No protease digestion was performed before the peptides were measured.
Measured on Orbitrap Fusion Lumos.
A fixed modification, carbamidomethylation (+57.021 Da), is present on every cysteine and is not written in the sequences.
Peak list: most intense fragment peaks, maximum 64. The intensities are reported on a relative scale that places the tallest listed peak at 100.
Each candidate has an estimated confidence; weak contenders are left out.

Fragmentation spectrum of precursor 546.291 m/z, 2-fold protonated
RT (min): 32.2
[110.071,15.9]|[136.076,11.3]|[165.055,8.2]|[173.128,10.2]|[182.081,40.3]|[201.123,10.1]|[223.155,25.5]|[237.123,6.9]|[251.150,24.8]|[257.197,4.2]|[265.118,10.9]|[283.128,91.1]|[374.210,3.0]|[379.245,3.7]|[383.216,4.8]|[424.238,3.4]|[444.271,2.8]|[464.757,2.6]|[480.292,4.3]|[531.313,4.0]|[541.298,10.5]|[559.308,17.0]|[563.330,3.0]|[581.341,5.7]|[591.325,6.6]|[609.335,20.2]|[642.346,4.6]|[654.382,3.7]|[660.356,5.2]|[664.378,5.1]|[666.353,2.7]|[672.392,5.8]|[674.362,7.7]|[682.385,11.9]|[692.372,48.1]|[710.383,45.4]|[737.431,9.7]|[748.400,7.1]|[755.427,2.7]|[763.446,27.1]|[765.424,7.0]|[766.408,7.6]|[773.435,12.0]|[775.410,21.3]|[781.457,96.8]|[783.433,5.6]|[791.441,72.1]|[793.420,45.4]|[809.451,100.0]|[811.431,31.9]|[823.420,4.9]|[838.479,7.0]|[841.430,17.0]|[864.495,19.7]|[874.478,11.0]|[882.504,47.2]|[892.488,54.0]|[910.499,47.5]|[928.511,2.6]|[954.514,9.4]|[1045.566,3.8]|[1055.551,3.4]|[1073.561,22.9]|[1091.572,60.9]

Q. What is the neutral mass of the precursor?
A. From (m/z − 1.00728) × 2 we get 1090.567 Da.

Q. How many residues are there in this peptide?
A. The peptide has 9 residues.

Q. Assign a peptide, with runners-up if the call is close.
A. HIKTETVTY (almost certain)

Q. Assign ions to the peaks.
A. b7 809.451; a7 781.457; y2 283.128; b7-H2O 791.441; precursor 1091.572; b8-H2O 892.488; b6-H2O 692.372; b8 910.499; a8 882.504; b6 710.383; y1 182.081; a2 223.155; b2 251.150; b5 609.335; y7 841.430; Imm-H 110.071; a6 682.385; Imm-Y 136.076; y2-H2O 265.118; internal TV-CO 173.128; internal TV 201.123; y8 954.514; b5-H2O 591.325; a5 581.341; y7-H2O 823.420; b4 480.292; b3 379.245

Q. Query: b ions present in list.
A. b2, b3, b4, b5, b6, b7 and b8.

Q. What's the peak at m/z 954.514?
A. m/z 954.514: y8, the last 8 residues (IKTETVTY), charge 1+.